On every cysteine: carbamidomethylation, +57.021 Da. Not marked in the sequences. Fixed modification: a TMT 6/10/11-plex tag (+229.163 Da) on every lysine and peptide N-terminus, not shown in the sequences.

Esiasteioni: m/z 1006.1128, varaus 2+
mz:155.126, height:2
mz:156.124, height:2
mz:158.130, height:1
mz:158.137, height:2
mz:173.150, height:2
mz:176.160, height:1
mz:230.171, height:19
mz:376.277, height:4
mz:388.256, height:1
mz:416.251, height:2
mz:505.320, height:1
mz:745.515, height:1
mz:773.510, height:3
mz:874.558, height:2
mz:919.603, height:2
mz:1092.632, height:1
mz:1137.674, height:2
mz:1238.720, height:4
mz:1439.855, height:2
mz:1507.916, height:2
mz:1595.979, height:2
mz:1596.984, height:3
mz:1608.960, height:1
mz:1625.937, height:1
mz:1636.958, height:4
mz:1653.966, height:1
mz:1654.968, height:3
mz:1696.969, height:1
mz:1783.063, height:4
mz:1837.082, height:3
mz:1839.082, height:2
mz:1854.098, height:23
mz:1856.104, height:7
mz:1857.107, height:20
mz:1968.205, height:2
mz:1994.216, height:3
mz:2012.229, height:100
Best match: WKTMSGKEK (prob. 90%)
Mods: only the fixed ones; Theoretical neutral mass: 2010.2107 Da; Mass error: +0.2 ppm; Share of listed intensity explained: 20%; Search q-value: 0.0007; Protein's organism: Homo sapiens; Neutral mass: 2010.211 Da; Residues whose order the peaks leave open: M4-S5, G6-K7
Fragment assignments: 230.171 is whole tag, 376.277 is y1+, 1238.720 is y7+, 773.510 is b2+, 1596.984 is y8+ 13C, 416.251 is b1+, 1595.979 is y8+, 1137.674 is y6+, 874.558 is b3+, 919.603 is y4+, 388.256 is a1+, 505.320 is y2+, 745.515 is a2+, 1092.632 is b5+

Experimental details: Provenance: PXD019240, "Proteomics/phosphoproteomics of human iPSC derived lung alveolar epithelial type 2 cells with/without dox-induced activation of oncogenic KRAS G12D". Species: Homo sapiens. The sample: strain: iPSC line with NKX2-1 GFP and SFTPC tdTomato reporters; material: iPSC-derived alveolar epithelial type 2 cells; genotype: doxycycline-inducible KRAS G12D in AAVS1; extract: whole proteome; tmt mix: doxycycline vs vehicle. Enzyme: trypsin. Spectra were acquired on Q Exactive HF-X. Fragments with a clear isotope pattern were recalculated as singly charged ions.